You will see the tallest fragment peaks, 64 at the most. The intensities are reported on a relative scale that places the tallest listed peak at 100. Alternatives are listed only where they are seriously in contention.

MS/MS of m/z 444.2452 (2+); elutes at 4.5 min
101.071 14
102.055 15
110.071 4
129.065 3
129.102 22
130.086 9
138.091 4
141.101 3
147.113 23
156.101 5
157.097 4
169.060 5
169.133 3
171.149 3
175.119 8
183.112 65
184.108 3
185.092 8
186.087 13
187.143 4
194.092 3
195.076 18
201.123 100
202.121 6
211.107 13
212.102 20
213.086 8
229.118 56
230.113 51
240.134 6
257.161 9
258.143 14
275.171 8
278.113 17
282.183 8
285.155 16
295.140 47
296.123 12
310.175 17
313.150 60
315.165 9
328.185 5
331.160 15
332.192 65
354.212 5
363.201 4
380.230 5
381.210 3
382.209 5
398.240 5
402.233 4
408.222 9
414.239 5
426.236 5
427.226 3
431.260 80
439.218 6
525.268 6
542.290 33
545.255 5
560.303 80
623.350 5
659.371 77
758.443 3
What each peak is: 147.113 [y(1) +K], 275.171 [y(2) +Q], 332.192 [y(3) +G], 431.260 [y(4) +V], 560.303 [y(5) +E], 659.371 [y(6) +V], 758.443 [y(7) +V], 229.118 [b(2) +EV], 328.185 [b(3) +V], 129.102 [y(1)-H2O], 130.086 [y(1)-NH3], 257.161 [y(2)-H2O], 258.143 [y(2)-NH3], 315.165 [y(3)-NH3], 542.290 [y(5)-H2O], 211.107 [b(2)-H2O], 310.175 [b(3)-H2O], 439.218 [b(4)-H2O], 102.055 [a(1)], 201.123 [a(2)], 157.097 [internal VG], 186.087 [internal GQ], 285.155 [internal VGQ], 101.071 [immonium Q]
Likeliest peptide: EVVEVGQK
Conf.: 99%
Lower-ranked matches: n/a
PTMs: none
Chemical formula: C38H66N10O14
Error: -0.2 ppm
Explained intensity: 60%
Cleavages seen: 7 of 7
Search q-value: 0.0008
Stretches of unproven order: none

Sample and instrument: Cell lysate digested and fractionated offline (about 48 fractions); fractions analysed by LC-MS/MS on an Orbitrap Fusion Lumos, processed with MaxQuant. The peptides come from proteins digested with trypsin. What were the spectra measured on? Orbitrap Fusion Lumos.